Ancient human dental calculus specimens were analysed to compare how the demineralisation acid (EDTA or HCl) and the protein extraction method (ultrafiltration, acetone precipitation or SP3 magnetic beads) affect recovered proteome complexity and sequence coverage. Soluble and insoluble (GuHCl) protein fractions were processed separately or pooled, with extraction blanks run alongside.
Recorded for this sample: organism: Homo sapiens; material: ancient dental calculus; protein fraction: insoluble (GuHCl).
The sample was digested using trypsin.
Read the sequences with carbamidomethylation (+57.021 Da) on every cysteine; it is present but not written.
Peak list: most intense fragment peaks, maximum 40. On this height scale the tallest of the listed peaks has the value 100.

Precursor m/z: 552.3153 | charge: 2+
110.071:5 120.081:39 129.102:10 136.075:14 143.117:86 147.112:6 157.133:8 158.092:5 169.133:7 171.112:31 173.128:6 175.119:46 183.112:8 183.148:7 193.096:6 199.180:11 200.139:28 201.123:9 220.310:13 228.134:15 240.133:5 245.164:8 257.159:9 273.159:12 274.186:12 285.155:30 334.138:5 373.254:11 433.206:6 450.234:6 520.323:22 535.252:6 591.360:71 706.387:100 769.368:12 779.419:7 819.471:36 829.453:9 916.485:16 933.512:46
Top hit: GLNLDAFVVR (prob. 99%)
Chemical formula: C50H82N14O14
Mass error: +2.3 ppm
Explained intensity: 78%
Bond coverage: 8 of 9
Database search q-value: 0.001
Precursor neutral mass: 1102.616 Da
Stretches of unproven order: G1-L2
Marked peaks:
110.071 5 unknown
120.081 39 imm F
129.102 10 unknown
136.075 14 unknown
143.117 86 a_2+
147.112 6 unknown
157.133 8 unknown
158.092 5 y_1-NH3+
169.133 7 unknown
171.112 31 b_2+
173.128 6 unknown
175.119 46 y_1+
183.112 8 unknown
183.148 7 unknown
193.096 6 unknown
199.180 11 unknown
200.139 28 internal LN-CO
201.123 9 unknown
220.310 13 unknown
228.134 15 internal LN
240.133 5 unknown
245.164 8 unknown
257.159 9 a_3+
273.159 12 unknown
274.186 12 y_2+
285.155 30 b_3+
334.138 5 internal DAF
373.254 11 y_3+
433.206 6 internal DAFV
450.234 6 unknown
520.323 22 y_4+
535.252 6 unknown
591.360 71 y_5+
706.387 100 y_6+
769.368 12 unknown
779.419 7 unknown
819.471 36 y_7+
829.453 9 unknown
916.485 16 y_8-NH3+
933.512 46 y_8+